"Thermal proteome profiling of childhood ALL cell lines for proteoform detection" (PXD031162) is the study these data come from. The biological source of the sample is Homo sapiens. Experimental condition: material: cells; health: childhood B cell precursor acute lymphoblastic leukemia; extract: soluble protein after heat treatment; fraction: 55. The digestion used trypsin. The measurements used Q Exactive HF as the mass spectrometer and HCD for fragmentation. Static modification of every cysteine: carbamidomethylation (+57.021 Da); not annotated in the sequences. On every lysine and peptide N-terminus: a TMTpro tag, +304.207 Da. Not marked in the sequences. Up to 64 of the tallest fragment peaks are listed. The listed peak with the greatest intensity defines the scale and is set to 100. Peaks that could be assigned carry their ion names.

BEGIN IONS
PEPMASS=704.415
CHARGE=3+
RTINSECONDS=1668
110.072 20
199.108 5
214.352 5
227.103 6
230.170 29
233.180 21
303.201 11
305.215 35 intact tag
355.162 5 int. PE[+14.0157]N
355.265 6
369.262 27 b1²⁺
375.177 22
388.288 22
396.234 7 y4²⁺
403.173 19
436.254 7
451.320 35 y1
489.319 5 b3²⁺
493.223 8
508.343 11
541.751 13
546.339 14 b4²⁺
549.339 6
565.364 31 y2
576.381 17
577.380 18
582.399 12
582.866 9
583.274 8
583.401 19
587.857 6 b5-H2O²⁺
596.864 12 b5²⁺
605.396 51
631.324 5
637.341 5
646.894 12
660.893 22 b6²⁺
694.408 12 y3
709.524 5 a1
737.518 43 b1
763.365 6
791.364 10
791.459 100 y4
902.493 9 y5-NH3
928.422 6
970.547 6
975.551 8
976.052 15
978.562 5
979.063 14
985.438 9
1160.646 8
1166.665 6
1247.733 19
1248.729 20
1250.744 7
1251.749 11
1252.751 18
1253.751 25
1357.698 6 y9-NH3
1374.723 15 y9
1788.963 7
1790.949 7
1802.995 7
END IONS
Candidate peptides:
1. KPE[+14.0157]NTQPENK [high]
Modified residues: methylation on E3
Chemical formula: C74[13C]21H158N18[15N]6O28
Theoretical neutral mass: 2110.2204 Da
Bond coverage: 8 of 9
Species: Homo sapiens